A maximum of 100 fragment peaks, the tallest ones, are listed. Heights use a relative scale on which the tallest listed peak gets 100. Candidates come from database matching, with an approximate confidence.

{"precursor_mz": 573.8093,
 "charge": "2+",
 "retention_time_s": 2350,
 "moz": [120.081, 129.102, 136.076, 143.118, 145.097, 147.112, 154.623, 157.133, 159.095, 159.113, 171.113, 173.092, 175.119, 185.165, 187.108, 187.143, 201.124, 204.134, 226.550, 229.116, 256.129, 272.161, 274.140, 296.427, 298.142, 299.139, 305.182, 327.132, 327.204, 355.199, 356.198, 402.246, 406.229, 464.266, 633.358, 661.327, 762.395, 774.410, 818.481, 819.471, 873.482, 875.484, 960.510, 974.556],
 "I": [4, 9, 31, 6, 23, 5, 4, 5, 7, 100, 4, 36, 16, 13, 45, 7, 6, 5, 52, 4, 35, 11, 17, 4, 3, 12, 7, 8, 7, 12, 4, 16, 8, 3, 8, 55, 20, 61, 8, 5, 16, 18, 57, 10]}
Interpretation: SVSVLSGDNIR
P(correct): 99%
Molecular formula: C47H83N15O18
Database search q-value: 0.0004
Residues whose order the peaks leave open: S1-V2, S6-D8, N9-I10
Peak identities:
a2	159.113
y1	175.119
b2	187.108
int(LS)	201.124
b3-H2O	256.129
b3	274.140
b4-H2O	355.199
y3	402.246
y6	661.327
y7	774.410
y8	873.482
y9	960.510

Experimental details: Species sampled: Fomitopsis pinicola. Proteins were subjected to digestion with trypsin. Spectra from Orbitrap Exploris 480.